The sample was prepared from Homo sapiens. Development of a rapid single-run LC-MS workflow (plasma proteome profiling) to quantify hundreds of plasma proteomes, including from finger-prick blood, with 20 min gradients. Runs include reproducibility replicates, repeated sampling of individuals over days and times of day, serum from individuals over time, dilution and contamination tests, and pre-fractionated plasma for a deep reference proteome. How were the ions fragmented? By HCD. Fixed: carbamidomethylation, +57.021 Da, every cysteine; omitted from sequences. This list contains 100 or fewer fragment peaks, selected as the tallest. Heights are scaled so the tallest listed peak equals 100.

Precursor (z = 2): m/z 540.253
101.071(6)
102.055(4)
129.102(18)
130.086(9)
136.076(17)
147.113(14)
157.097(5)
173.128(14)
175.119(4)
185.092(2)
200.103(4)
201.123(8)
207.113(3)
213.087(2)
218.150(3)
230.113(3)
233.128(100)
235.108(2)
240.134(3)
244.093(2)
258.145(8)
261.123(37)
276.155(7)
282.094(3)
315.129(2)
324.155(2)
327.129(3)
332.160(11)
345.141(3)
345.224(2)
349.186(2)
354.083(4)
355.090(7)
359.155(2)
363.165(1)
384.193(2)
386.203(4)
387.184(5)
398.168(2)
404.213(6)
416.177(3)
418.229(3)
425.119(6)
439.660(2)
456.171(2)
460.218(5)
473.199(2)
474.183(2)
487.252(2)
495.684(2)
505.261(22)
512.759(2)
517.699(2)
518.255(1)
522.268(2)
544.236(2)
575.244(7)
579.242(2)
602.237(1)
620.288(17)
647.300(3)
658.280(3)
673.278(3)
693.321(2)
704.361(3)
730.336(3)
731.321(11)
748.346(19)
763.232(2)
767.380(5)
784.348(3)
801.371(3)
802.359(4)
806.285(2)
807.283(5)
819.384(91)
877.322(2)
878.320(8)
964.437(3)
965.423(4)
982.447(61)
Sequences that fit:
- PYAQDTQEK (very strong)
PTMs: none
Chemical formula: C46H70N12O18
Calculated monoisotopic mass: 1078.4931 Da
From protein: Apolipoprotein A-IV (APOA4, P06727)
Taxon: Homo sapiens
Order not shown by the fragments: none
Fragment annotation: 147.113 y1, 276.155 y2, 404.213 y3, 505.261 y4, 620.288 y5, 748.346 y6, 819.384 y7, 982.447 y8, 261.123 b2, 332.160 b3, 460.218 b4, 575.244 b5, 129.102 y1-H2O, 130.086 y1-NH3, 258.145 y2-H2O, 386.203 y3-H2O, 387.184 y3-NH3, 487.252 y4-H2O, 730.336 y6-H2O, 731.321 y6-NH3, 801.371 y7-H2O, 802.359 y7-NH3, 964.437 y8-H2O, 965.423 y8-NH3, 658.280 b6-H2O, 233.128 a2, 200.103 internal AQ, 207.113 internal YA-CO, 230.113 internal TQ, 235.108 internal YA, 244.093 internal QD, 315.129 internal AQD, 327.129 internal QDT-H2O, 345.141 internal QDT, 359.155 internal TQE, 363.165 internal YAQ, 416.177 internal AQDT, 473.199 internal QDTQ, 474.183 internal DTQE, 101.071 imm. Q, 102.055 imm. E, 136.076 imm. Y